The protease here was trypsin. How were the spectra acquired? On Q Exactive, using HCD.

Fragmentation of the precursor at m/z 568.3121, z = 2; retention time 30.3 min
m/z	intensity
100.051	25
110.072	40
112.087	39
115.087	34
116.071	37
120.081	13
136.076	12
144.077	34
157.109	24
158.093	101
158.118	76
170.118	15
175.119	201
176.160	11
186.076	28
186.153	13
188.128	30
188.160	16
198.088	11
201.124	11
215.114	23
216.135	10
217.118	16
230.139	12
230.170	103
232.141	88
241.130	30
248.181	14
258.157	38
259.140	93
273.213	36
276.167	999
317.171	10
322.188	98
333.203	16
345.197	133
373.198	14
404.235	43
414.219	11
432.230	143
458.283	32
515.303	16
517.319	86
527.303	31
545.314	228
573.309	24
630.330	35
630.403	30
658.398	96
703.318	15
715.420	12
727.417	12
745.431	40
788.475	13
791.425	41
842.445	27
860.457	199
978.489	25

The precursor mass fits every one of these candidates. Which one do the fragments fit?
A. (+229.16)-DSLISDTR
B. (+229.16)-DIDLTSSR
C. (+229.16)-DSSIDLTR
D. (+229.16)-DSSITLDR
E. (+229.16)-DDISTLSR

A, sequence (+229.16)-DSLISDTR. Matches (b and y ions) = 9 for A, 5 for B, 6 for C, 4 for D and 4 for E.

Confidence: 99%
Matched peaks:
mz,ion
112.087,R-NH3 immonium
157.109,y1-H2O
158.093,y1-NH3
175.119,y1
201.124,int SL
230.170,whole tag
258.157,y2-H2O
259.140,y2-NH3
276.167,y2
345.197,b1
404.235,a2
414.219,b2-H2O
432.230,b2
517.319,a3
527.303,b3-H2O
545.314,b3
630.403,a4
658.398,b4
727.417,b5-H2O
745.431,b5
791.425,y7
842.445,b6-H2O
860.457,b6